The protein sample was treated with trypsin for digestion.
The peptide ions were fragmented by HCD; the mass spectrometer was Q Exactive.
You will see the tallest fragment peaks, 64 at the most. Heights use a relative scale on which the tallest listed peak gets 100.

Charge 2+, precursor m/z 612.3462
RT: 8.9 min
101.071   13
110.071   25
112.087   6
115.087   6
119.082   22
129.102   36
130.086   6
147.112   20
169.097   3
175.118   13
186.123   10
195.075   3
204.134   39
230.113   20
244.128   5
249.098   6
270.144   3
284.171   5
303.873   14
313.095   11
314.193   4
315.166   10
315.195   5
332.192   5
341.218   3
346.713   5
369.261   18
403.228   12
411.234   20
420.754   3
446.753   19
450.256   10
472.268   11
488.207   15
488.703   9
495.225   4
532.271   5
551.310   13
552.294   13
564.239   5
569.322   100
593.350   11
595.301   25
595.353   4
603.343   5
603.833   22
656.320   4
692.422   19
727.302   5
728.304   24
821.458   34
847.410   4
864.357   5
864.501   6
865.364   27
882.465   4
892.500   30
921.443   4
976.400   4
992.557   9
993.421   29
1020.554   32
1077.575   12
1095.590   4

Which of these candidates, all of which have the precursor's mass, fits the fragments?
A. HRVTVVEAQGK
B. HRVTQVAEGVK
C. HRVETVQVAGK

Candidate A, HRVTVVEAQGK. b and y ions matched to peaks: 14 for A, 2 for B and 4 for C.

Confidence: 99%
Peak assignments: 147.112 = y1 | 204.134 = y2 | 332.192 = y3 | 403.228 = y4 | 532.271 = y5 | 593.350 = b5 | 692.422 = b6 | 346.713 = b6^2 | 821.458 = b7 | 411.234 = b7^2 | 892.500 = b8 | 446.753 = b8^2 | 1020.554 = b9 | 1077.575 = b10 | 129.102 = y1-H2O | 130.086 = y1-NH3 | 186.123 = y2-H2O | 315.166 = y3-NH3 | 864.501 = a8 | 992.557 = a9 | 603.343 = prec-H2O^2 | 603.833 = prec-NH3^2 | 101.071 = Imm-Q | 110.071 = Imm-H | 112.087 = Imm-R-NH3